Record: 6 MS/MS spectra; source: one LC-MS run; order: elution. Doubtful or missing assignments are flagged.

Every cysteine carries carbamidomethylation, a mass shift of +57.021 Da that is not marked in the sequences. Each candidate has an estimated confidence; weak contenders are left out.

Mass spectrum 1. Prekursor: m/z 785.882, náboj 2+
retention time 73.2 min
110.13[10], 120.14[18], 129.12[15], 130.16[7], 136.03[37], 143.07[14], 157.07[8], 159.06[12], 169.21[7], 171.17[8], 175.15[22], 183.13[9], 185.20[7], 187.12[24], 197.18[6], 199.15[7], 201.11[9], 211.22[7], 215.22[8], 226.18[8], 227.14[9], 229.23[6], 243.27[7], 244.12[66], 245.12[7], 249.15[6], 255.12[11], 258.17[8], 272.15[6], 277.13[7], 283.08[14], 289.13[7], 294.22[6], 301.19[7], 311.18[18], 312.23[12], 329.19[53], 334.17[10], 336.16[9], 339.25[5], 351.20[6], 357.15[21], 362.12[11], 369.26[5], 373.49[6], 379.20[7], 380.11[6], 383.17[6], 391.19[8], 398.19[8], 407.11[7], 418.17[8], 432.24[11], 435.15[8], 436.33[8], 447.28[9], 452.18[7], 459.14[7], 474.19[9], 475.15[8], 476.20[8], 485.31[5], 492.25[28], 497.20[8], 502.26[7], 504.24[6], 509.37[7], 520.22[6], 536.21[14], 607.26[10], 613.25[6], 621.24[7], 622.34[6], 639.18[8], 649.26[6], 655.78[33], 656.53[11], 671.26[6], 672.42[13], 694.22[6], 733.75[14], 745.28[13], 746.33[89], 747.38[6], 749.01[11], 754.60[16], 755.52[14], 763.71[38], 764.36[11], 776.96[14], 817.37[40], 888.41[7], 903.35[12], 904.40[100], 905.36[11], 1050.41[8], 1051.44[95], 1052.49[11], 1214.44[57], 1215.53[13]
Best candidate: not identified

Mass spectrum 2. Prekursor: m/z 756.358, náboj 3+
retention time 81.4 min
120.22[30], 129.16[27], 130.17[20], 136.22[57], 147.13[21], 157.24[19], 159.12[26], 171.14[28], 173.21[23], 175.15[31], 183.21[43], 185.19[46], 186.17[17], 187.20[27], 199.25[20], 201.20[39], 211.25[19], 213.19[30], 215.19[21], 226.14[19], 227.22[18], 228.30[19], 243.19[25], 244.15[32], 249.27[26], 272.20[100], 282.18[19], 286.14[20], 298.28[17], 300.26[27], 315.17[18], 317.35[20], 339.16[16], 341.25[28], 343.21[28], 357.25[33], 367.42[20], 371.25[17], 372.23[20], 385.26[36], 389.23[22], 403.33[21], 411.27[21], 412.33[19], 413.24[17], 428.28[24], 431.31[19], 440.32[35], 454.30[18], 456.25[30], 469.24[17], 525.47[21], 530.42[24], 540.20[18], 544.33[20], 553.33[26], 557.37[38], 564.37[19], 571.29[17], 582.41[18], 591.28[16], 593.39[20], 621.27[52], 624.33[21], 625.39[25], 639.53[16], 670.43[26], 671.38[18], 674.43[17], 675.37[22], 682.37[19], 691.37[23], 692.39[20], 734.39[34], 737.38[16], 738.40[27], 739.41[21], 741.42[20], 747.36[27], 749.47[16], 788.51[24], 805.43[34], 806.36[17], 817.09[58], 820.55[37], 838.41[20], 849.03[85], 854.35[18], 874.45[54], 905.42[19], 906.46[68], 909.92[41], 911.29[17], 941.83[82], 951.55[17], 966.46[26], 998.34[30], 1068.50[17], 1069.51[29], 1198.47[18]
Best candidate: GDVLADGPSTDLGELALGQNM[Oxidation]R, carrying a sodium ion in place of a proton (+21.982 Da) at an undetermined site
P(correct): 90%
Fragment matches:
ion	m/z
y1	175.15
y4	564.37
y5	621.27
y6	734.39
y7	805.43
y7++	403.33
y9	1069.51
y15++	820.55
y16++	849.03
y17++	906.46
y18++	941.83
b3	272.20
b4	385.26
b5	456.25
b14++	675.37
b6-H2O	553.33
a3	244.15
a5	428.28
b6 or b12++	571.29
y7 isotope	806.36

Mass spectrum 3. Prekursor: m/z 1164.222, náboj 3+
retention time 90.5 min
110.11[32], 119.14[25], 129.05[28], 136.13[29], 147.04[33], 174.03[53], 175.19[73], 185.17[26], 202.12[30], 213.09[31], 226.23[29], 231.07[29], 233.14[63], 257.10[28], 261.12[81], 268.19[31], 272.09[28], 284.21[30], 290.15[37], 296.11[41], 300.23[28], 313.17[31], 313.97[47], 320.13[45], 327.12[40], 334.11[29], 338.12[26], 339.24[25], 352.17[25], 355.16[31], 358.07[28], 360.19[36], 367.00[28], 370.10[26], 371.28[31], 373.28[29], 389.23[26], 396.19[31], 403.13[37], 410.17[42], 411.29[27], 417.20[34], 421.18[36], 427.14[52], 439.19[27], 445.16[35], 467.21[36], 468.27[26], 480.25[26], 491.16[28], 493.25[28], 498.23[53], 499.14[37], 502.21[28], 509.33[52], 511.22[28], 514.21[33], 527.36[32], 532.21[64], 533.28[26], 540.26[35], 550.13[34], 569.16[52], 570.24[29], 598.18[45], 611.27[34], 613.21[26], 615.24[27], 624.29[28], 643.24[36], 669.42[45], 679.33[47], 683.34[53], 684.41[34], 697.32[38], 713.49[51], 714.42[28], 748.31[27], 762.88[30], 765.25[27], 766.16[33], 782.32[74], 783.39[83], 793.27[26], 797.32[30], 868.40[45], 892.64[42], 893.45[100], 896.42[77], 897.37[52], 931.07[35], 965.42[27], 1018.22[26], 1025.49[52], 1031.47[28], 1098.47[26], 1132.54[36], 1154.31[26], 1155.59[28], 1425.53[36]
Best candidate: ETTW[Dioxidation]FNPGATSLAQGLPYVGLTEQDVNAAHDR
P(correct): 90%
Calculated mass: 3489.6437 Da
Fragment matches:
ion	m/z
y1	175.19
y2	290.15
y3	427.14
y4	498.23
y5	569.16
y6	683.34
y7	782.32
y8	897.37
y9	1025.49
y13	1425.53
y13++	713.49
y14++	762.88
b2	231.07
b4	550.13
b5	697.32
b8	965.42
b15++	797.32
y2-H2O	272.09
y4-H2O	480.25
y7-NH3	765.25
b2-H2O	213.09
b4-H2O	532.21
b6-H2O	793.27
immonium H	110.11
immonium Y	136.13
b4-H2O isotope	533.28

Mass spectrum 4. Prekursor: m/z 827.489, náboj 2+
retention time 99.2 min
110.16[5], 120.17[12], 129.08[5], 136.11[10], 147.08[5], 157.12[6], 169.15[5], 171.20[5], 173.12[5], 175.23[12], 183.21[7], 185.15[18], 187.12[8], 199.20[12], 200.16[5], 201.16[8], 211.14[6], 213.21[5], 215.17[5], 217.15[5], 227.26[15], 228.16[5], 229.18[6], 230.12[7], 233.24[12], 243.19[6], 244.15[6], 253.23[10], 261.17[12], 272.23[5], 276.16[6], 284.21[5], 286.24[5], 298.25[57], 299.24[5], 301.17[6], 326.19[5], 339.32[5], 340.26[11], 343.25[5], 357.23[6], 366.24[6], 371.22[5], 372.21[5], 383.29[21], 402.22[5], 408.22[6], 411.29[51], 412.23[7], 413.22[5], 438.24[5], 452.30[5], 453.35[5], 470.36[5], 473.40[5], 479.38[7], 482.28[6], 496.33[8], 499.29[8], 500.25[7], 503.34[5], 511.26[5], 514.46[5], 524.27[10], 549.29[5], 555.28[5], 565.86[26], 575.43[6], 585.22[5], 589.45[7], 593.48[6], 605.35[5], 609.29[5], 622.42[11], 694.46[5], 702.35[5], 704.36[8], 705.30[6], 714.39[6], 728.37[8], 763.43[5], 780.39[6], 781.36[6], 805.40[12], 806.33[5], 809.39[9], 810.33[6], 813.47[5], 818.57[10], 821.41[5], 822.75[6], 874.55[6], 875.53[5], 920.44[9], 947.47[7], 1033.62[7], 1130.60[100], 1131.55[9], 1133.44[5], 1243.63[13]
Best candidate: IALLLPLN[Deamidated]GQAAVFGR
P(correct): 90%
Calculated mass: 1652.9614 Da
Fragment matches:
ion	m/z
y1	175.23
y5	549.29
y8	805.40
y9	920.44
y10	1033.62
y11	1130.60
y11++	565.86
y12	1243.63
y12++	622.42
b2	185.15
b3	298.25
b4	411.29
b5	524.27
y2-NH3	215.17
a4	383.29
a5	496.33
a6	593.48
precursor-H2O++	818.57
immonium F	120.17
b4 isotope	412.23
y8 isotope	806.33
y11 isotope	1131.55

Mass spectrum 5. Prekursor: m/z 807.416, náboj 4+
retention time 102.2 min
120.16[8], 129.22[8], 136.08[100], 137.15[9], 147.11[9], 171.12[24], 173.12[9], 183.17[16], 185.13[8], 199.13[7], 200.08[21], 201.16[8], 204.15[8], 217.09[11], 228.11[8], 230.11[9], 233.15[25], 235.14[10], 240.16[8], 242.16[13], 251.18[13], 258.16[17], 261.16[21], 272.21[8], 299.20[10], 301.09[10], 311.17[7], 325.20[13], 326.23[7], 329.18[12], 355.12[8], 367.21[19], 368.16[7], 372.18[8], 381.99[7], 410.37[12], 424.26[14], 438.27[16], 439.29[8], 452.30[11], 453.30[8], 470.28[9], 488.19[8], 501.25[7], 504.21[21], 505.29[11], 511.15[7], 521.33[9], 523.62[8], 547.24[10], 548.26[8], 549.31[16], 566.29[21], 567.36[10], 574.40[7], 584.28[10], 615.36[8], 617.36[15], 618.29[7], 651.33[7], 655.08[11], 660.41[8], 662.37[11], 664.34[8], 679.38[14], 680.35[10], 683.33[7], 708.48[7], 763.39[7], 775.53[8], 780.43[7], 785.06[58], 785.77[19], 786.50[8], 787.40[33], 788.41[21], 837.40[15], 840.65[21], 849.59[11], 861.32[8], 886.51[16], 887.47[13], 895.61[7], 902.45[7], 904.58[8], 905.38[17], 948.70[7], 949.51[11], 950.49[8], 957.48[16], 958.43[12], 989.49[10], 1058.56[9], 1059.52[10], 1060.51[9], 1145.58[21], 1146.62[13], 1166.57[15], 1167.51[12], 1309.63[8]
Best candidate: IGAPLNITGLTDYAQEPYYSTAVGLLHYGK with an M+1 precursor
P(correct): 85%
Calculated mass: 3224.6394 Da
Fragment matches:
ion	m/z
y1	147.11
y2	204.15
y3	367.21
y4	504.21
y5	617.36
y7	787.40
y8	886.51
y9	957.48
y10	1058.56
y11	1145.58
y14++	785.06
y15++	849.59
b2	171.12
b3	242.16
b5	452.30
b6	566.29
b7	679.38
b8	780.43
b9	837.40
b12	1166.57
y16-H2O++	904.58
b6-NH3	549.31
b7-NH3	662.37
b8-NH3	763.39
a4	311.17
a5	424.26
immonium Y	136.08
b6 isotope	567.36
y5 isotope	618.29
y7 isotope	788.41
y9 isotope	958.43
y11 isotope	1146.62
b12 isotope	1167.51

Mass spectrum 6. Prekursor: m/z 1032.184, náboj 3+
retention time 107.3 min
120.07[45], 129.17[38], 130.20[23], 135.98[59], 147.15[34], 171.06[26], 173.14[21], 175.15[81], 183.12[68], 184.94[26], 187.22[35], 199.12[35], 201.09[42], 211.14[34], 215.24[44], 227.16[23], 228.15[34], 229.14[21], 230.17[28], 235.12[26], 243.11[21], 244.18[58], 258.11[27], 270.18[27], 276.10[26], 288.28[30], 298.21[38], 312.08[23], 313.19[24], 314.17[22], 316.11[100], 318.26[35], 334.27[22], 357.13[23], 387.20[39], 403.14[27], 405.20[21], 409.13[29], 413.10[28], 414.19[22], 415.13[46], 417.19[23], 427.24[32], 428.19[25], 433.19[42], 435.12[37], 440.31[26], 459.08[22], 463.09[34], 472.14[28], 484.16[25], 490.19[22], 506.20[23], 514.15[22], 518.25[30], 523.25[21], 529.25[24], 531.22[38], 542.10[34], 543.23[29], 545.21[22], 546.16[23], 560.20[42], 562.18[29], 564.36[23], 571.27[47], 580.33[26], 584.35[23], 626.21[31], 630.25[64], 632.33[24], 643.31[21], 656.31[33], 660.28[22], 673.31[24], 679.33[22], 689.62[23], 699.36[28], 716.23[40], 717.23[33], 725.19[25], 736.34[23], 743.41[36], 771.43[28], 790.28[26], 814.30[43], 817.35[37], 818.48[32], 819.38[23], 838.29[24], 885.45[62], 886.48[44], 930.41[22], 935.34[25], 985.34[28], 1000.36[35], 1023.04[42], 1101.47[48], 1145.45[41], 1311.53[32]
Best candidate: [Delta:H(2)C(2)]-SSDFPLPFDHEVLASDPLTDAAIVQLDR
P(correct): 90%
Calculated mass: 3093.5295 Da | Organism: Salmonella phage
Fragment matches:
ion	m/z
y1	175.15
y3	403.14
y4	531.22
y5	630.25
y6	743.41
y7	814.30
y8	885.45
y9	1000.36
y10	1101.47
y12	1311.53
b2	201.09
b3	316.11
b4	463.09
b5	560.20
b6	673.31
b12++	699.36
y4-NH3	514.15
a2	173.14
immonium F	120.07
y8 isotope	886.48

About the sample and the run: Sample origin: Salmonella phage SPN3US. Experimental condition: material: cells; medium: M9CA medium with glucose. The peptides result from digestion with trypsin. Analysis was carried out on Orbitrap Fusion Lumos. Fragment m/z values are accurate only to about 0.5.